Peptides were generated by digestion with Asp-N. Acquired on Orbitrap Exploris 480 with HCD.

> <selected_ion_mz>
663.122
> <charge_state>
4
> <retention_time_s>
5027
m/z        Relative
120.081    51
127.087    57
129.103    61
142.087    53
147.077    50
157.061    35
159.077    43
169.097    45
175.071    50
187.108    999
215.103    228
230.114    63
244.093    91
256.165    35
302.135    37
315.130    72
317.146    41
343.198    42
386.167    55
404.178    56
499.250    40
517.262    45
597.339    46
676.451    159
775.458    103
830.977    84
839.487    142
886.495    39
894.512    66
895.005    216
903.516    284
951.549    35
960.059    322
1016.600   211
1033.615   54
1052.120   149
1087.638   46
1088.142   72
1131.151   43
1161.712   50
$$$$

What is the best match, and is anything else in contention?
DVSSSAALIQQSTTVKNKDIRKFL
P(correct): 99%

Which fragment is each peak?
676.45 y5 | 1033.62 y8 | 1161.71 y9 | 775.46 y13²⁺ | 839.49 y14²⁺ | 903.52 y15²⁺ | 960.06 y16²⁺ | 1016.60 y17²⁺ | 1052.12 y18²⁺ | 1087.64 y19²⁺ | 1131.15 y20²⁺ | 215.10 b2 | 302.14 b3 | 830.98 y14-NH3²⁺ | 894.51 y15-H2O²⁺ | 895.01 y15-NH3²⁺ | 951.55 y16-NH3²⁺ | 187.11 a2 | 147.08 int(SS-CO) | 157.06 int(SS-H2O) | 159.08 int(SA) | 175.07 int(SS) | 230.11 int(SAA) | 256.17 int(AAL) | 317.15 int(QST) | 343.20 int(SAAL) | 120.08 Imm-F | 1088.14 y19²⁺ isotope

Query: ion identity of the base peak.
mz=187.108; ion=a2; description=the first 2 residues (DV), charge 1+, minus CO